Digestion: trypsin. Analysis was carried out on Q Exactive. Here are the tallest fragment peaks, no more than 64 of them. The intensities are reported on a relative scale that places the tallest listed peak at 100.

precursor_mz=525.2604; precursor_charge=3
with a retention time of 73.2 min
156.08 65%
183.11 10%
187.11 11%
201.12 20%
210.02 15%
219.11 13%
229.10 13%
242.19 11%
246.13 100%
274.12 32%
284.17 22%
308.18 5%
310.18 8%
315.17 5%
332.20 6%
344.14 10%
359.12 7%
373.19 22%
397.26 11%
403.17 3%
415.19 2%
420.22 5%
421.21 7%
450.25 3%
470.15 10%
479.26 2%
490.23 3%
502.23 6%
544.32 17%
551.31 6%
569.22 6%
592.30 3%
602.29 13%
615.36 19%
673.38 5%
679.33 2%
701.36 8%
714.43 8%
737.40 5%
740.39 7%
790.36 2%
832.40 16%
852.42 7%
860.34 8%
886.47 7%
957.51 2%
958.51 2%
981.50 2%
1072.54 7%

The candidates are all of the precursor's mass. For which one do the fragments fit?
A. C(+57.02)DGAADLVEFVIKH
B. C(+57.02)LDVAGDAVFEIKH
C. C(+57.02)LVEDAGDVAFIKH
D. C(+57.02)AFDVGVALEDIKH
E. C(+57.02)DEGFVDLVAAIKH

Option C. Matching b and y ions: 3 for A, 5 for B, 15 for C, 3 for D and 3 for E.

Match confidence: high
Assignments: 246.13 a2+, 156.08 y1+, 274.12 b2+, 284.17 y2+, 373.19 b3+, 615.36 y5+, 544.32 y4+, 219.11 internal AF, 242.19 internal IK, 397.26 y3+, 344.14 internal VED, 860.34 b8+, 714.43 y6+, 886.47 y8+, 1072.54 y10+, 359.12 internal DAGD, 502.23 b4+, 332.20 internal AFI, 308.18 y5++, 957.51 y9+, 479.26 y9++